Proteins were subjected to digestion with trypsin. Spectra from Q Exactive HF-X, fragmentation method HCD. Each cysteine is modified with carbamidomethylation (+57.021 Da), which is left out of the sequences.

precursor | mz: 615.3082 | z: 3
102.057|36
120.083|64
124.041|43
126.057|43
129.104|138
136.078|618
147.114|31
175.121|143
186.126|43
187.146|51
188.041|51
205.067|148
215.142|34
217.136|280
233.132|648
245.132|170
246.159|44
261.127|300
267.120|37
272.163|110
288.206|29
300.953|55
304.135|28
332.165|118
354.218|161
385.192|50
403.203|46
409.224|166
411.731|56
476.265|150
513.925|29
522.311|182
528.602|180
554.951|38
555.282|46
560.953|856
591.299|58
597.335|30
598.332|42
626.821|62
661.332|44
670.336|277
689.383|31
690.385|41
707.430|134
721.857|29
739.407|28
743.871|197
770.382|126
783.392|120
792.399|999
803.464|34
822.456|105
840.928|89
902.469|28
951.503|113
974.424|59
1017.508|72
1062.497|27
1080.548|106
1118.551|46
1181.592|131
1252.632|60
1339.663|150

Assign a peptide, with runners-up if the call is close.
* YPPFSATEEDGKIYAR: 0.99

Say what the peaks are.
102.057 immonium E; 120.083 immonium F; 136.078 immonium Y; 175.121 y1; 186.126 int. GK; 217.136 int. PF-CO; 233.132 a2; 245.132 int. PF; 246.159 y2; 261.127 b2; 332.165 int. PFS; 354.218 y6²⁺; 403.203 int. PFSA; 409.224 y3; 411.731 y7²⁺; 522.311 y4; 528.602 y14³⁺; 560.953 y15³⁺; 591.299 y10²⁺; 626.821 y11²⁺; 661.332 y12-H2O²⁺; 670.336 y12²⁺; 707.430 y6; 743.871 y13²⁺; 783.392 y14-H2O²⁺; 792.399 y14²⁺; 822.456 y7; 840.928 y15²⁺; 951.503 y8; 1080.548 y9; 1181.592 y10; 1252.632 y11; 1339.663 y12